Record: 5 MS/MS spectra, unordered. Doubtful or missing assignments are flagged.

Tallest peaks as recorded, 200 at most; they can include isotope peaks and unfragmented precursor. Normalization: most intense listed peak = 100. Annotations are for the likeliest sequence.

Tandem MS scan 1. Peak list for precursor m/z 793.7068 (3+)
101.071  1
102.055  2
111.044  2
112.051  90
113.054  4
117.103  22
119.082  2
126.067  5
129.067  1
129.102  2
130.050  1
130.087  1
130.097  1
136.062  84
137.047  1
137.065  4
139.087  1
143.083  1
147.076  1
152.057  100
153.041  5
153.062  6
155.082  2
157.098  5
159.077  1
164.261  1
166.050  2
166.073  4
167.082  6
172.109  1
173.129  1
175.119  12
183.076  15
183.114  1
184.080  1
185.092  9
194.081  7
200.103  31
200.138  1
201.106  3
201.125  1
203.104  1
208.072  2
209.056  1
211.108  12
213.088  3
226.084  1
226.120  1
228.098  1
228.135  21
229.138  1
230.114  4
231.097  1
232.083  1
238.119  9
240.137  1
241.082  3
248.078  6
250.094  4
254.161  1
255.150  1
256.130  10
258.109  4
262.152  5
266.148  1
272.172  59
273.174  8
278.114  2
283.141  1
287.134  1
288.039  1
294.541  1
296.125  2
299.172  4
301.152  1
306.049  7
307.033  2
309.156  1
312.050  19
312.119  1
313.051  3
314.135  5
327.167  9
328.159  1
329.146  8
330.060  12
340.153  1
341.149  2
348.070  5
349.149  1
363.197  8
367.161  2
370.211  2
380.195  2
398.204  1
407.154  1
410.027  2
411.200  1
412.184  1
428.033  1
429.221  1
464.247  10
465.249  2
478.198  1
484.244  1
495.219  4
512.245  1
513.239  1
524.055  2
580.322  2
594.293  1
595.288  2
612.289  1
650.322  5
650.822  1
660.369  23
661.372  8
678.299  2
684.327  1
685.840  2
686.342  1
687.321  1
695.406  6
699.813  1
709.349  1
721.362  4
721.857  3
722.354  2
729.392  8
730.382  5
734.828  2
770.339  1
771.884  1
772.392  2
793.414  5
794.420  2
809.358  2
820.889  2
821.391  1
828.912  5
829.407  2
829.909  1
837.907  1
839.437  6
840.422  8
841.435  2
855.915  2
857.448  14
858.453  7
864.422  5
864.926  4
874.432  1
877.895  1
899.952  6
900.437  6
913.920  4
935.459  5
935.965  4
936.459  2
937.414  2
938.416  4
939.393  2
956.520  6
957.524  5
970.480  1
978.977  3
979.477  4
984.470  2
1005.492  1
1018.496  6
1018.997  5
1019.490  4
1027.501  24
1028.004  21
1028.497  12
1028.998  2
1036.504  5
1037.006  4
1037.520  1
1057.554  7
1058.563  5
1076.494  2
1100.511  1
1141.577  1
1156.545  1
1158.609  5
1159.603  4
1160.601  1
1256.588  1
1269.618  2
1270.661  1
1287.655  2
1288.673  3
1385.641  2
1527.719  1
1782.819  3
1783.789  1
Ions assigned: Q immonium (101.071), y1 (175.119), int. AAG (200.103), a2 (200.138), int. AAG iso1 (201.106), b2-NH3 (211.108), b2 (228.135), b2 iso1 (229.138), int. SAA (230.114), int. PSA-H2O (238.119), y2-H2O (254.161), int. PSA (256.130), y2 (272.172), y2 iso1 (273.174), int. ANT (287.134), int. SAAA (301.152), int. PSAA (327.167), int. AAAN (328.159), int. PSAAA (398.204), int. PSAAAN (512.245), y5-H3PO4 (580.322), y13-H3PO4 2+ (650.322), y13-H3PO4 2+ iso1 (650.822), y5 (678.299), y14-H3PO4 2+ (685.840), y14-H3PO4 2+ iso1 (686.342), b8-H2O (721.362), y14 2+ (734.828), y16-H3PO4 2+ (771.884), y16-H3PO4 2+ iso1 (772.392), y17-H3PO4 2+ (828.912), y17-H3PO4 2+ iso1 (829.407), y17-H3PO4 2+ iso2 (829.909), b9 (840.422), y18-H3PO4 2+ (864.422), y18-H3PO4 2+ iso1 (864.926), y17 2+ (877.895), y20-H3PO4 2+ (935.459), y20-H3PO4 2+ iso1 (935.965), y20-H3PO4 2+ iso2 (936.459), y21-H3PO4 2+ (978.977), y21-H3PO4 2+ iso1 (979.477), b22-H3PO4 2+ (1005.492), y22-H3PO4 2+ (1027.501), y22-H3PO4 2+ iso1 (1028.004), y22-H3PO4 2+ iso2 (1028.497), y22-H3PO4 2+ iso3 (1028.998), y22 2+ (1076.494), b18-H2O (1527.719)
Candidate: VQPSAAANTAAGASSSSSRPQT[Phospho]PR (prob. 0.85)
Chemical formula: C92H156N33O39P
Taxon: Neurospora crassa
Precursor neutral mass: 2378.099 Da

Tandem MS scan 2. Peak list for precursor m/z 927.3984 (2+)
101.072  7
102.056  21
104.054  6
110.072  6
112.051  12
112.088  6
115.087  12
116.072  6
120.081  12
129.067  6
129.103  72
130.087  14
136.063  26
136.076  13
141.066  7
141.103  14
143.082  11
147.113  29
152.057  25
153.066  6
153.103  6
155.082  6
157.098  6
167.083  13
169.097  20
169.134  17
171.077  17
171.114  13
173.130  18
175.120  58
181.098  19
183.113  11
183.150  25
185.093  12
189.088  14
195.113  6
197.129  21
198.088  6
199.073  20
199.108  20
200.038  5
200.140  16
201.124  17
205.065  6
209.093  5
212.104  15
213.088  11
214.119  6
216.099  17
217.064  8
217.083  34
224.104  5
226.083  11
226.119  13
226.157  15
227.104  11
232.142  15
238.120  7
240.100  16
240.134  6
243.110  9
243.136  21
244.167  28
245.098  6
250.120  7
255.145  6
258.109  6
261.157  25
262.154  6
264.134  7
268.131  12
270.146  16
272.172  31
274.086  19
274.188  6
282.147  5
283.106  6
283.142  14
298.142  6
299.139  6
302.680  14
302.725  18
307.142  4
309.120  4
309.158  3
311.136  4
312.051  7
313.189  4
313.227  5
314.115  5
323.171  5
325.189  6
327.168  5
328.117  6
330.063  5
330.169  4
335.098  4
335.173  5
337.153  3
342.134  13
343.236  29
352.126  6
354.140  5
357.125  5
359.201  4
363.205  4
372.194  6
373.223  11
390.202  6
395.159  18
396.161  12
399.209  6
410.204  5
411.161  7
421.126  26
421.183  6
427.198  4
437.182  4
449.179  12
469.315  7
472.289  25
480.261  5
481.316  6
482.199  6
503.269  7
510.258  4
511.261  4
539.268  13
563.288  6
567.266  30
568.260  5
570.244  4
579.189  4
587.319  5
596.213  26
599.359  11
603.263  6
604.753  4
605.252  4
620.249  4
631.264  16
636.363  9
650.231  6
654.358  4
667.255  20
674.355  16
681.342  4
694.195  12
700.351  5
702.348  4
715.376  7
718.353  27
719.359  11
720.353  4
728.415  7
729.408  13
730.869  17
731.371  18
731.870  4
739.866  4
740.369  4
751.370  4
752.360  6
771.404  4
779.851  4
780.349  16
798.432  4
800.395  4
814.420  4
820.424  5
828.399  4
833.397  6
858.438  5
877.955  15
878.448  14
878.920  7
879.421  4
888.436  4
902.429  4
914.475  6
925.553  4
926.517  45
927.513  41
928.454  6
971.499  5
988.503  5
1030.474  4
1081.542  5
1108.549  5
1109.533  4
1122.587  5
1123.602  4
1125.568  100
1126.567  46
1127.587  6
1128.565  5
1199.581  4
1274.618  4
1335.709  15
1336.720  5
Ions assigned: Q immonium (101.072), M immonium (104.054), R-NH3 immonium (112.088), b2-CH4SO (141.066), y1 (175.120), b2 (205.065), y2-NH3 (255.145), y2 (272.172), b3-H3PO4 (274.086), y3 (373.223), b4-H3PO4 (421.126), y4 (472.289), y11 2+ (563.288), y5 (587.319), b6-H3PO4 (631.264), y7 (715.376), y9 (914.475), y11-NH3 (1108.549), y11 (1125.568), y11 iso1 (1126.567), y13 (1335.709), y13 iso1 (1336.720)
Candidate: GM[Oxidation]S[Phospho]M[Oxidation]PIPNAQGADVTPR (prob. 0.99)
Chemical formula: C72H121N22O29PS2
Taxon: Neurospora crassa
Precursor neutral mass: 1852.782 Da

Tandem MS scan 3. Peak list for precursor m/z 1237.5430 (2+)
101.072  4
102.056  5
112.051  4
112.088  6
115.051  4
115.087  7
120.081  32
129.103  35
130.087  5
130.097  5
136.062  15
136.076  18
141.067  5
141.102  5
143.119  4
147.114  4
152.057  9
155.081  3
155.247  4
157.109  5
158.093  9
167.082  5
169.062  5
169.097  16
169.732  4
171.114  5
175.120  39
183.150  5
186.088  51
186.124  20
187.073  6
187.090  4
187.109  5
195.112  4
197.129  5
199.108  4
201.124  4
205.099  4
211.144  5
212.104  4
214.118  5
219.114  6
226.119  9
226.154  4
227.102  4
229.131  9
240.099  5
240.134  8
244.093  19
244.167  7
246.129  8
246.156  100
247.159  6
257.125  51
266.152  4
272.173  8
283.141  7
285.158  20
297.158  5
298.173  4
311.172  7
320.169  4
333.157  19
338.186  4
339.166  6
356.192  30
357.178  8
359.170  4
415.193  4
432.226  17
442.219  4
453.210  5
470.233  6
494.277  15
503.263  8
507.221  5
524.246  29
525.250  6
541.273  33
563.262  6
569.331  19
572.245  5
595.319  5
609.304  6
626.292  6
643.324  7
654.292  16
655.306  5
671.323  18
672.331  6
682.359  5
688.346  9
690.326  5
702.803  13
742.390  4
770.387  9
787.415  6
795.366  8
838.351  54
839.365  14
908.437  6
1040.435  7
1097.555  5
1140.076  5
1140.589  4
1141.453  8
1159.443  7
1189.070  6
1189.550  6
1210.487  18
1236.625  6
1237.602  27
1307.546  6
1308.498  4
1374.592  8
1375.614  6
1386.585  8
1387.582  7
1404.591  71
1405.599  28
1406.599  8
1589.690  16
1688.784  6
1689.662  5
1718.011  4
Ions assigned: R-NH3 immonium (112.088), F immonium (120.081), int. AV-CO (143.119), y1-H2O (157.109), a2 (158.093), b2-NH3 (169.062), int. AV (171.114), y1 (175.120), b2 (186.088), int. GK (186.124), int. AD (187.073), b2 iso1 (187.090), int. PP (195.112), int. VN (214.118), int. AF (219.114), int. KP (226.154), a3 (229.131), b3-NH3 (240.099), y2 (246.156), y2 iso1 (247.159), b3 (257.125), int. AVN (285.158), int. NAF (333.157), b4-H2O (338.186), b4-NH3 (339.166), b4 (356.192), y4-NH3 (415.193), y4 (432.226), b5-NH3 (453.210), b5 (470.233), b6-NH3 (524.246), b6-NH3 iso1 (525.250), b6 (541.273), y5 (563.262), b7-NH3 (671.323), b7-NH3 iso1 (672.331), b7 (688.346), y14-H3PO4 2+ (702.803), b8-NH3 (770.387), b8 (787.415), y16-H3PO4 2+ (795.366), y8 (838.351), y10 (1040.435), y11 (1141.453), y12-H3PO4 (1210.487), y13-H3PO4 (1307.546), y14-H3PO4 (1404.591), y14-H3PO4 iso1 (1405.599), y14-H3PO4 iso2 (1406.599), y16-H3PO4 (1589.690), y17-H3PO4 (1688.784)
Candidate: NAAVNAFVGKPPS[Phospho]TSDGMSMADAR (prob. 0.70); alternatively NAAVNAFVGKPPSTS[Phospho]DGMSMADAR (prob. 0.20); alternatively NAAVNAFVGKPPST[Phospho]SDGMSMADAR (prob. 0.05)
Taxon: Neurospora crassa
Precursor neutral mass: 2473.071 Da

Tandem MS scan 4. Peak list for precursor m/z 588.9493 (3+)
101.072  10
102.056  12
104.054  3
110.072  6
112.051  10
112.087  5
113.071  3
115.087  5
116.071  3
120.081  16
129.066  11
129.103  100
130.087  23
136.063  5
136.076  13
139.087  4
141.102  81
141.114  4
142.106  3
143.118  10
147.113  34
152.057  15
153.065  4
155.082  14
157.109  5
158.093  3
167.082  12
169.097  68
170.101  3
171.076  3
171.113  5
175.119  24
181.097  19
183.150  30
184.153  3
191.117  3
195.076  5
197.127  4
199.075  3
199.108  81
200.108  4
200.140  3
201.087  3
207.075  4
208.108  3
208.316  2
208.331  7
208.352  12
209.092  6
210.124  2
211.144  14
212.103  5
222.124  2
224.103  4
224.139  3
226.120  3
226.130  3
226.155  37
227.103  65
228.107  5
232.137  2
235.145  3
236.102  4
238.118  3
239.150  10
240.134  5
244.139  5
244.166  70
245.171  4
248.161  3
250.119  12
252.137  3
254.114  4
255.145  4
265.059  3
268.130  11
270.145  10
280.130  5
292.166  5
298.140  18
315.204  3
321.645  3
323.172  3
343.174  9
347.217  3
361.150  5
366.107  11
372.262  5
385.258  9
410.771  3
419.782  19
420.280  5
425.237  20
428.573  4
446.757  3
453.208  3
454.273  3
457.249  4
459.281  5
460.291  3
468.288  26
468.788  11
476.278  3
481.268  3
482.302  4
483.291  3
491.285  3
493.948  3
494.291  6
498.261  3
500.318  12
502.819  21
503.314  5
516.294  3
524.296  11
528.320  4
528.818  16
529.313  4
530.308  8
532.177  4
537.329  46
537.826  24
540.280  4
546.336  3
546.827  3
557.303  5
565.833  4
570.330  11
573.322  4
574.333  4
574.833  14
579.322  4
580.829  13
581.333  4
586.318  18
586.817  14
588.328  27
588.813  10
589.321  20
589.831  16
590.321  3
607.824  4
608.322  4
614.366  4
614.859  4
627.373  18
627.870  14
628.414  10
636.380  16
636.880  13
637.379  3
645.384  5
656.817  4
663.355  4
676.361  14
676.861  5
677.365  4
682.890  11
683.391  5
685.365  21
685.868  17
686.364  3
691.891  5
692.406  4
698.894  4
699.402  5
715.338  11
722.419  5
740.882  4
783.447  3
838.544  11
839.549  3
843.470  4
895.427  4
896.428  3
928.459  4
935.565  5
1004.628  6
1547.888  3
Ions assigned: Q immonium (101.072), E immonium (102.056), y1-H2O (129.103), y1-NH3 (130.087), a2 (141.102), a2 iso1 (142.106), y1 (147.113), b2 (169.097), b2 iso1 (170.101), y2-H2O (226.155), y2 (244.166), y2 iso1 (245.171), a3 (270.145), b3-H2O (280.130), b3 (298.140), int. PTS[Phospho] (366.107), y3 (372.262), int. KQK (385.258), y7 2+ (419.782), y7 2+ iso1 (420.280), y4-NH3 (483.291), y4 (500.318), y9-H3PO4 2+ (502.819), y10-H3PO4 2+ (586.318), y10-H3PO4 2+ iso1 (586.817), y5 (628.414), y12-H3PO4 2+ (685.365), y12-H3PO4 2+ iso1 (685.868), y12-H3PO4 2+ iso2 (686.364), y7 (838.544), y7 iso1 (839.549), y9-H3PO4 (1004.628)
Candidate: APEPTS[Phospho]PS[Phospho]PIKQKPK (prob. 0.98)
Chemical formula: C72H123N19O28P2
Taxon: Neurospora crassa
Precursor neutral mass: 1763.826 Da

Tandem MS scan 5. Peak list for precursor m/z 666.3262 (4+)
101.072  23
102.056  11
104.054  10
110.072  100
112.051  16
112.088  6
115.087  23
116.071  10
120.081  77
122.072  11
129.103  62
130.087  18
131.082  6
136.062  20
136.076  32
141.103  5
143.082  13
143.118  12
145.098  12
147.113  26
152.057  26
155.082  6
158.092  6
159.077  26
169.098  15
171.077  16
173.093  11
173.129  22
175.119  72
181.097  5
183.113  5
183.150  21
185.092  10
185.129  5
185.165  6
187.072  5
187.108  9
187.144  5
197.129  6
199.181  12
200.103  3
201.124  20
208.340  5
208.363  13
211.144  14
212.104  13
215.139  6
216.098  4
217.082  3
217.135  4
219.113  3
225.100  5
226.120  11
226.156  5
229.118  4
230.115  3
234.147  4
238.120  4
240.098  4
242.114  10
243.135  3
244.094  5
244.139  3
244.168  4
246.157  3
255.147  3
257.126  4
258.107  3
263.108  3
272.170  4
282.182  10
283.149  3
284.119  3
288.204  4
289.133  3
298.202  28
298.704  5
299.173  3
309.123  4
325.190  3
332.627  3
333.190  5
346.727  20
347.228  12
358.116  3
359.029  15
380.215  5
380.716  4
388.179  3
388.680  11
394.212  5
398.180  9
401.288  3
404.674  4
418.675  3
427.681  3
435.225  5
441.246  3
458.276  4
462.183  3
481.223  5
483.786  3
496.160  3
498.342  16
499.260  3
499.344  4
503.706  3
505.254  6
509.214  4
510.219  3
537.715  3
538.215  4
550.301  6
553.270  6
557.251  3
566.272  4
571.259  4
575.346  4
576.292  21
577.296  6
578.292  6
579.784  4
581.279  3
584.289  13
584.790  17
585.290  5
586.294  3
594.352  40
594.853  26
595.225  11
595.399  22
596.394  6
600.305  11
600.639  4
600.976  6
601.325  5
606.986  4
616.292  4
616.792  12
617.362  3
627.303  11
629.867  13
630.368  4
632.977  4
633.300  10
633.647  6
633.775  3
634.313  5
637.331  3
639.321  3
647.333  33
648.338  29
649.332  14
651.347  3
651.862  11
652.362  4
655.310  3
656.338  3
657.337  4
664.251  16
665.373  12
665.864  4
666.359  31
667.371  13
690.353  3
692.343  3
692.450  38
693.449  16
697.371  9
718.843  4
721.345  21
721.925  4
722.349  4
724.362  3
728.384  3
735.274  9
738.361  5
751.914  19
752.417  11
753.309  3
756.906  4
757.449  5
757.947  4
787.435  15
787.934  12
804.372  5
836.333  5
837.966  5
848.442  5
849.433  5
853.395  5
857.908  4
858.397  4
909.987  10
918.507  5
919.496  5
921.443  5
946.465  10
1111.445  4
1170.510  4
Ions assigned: R-NH3 immonium (112.088), Y immonium (136.076), y1-NH3 (158.092), y1 (175.119), y4-NH3 (441.246), y4 (458.276), y10 2+ (594.352), y10 2+ iso1 (594.853), y17 3+ (606.986), y24 4+ (627.303), y11 2+ (651.862), y11 2+ iso1 (652.362), y13 2+ (751.914), y13 2+ iso1 (752.417), y14 2+ (787.435), y14 2+ iso1 (787.934), y15 2+ (837.966), y17 2+ (909.987), y8 (918.507)
Candidate: RSS[Phospho]TSSGTGSTASIDLRPYSLPSVR (prob. 0.20); alternatively RS[Phospho]STSSGTGSTASIDLRPYSLPSVR (prob. 0.20); alternatively RSSTS[Phospho]SGTGSTASIDLRPYSLPSVR (prob. 0.15); alternatively RSSTSS[Phospho]GTGSTASIDLRPYSLPSVR (prob. 0.15)
Precursor neutral mass: 2661.276 Da

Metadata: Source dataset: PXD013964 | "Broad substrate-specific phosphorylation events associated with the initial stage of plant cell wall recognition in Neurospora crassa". Taxon: Neurospora crassa. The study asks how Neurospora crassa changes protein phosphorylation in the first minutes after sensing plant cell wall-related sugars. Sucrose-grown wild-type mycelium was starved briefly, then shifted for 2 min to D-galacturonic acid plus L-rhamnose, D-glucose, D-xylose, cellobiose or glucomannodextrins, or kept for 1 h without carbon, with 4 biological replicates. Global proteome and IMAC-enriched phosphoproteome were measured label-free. Mycelia lysed, reduced, alkylated, trypsin digested, C18 desalted; 200 µg peptides enriched for phosphopeptides by Fe3+-NTA IMAC; label-free LC-MS/MS on Q Exactive (HF) for global and phospho-proteome. The protease used was trypsin.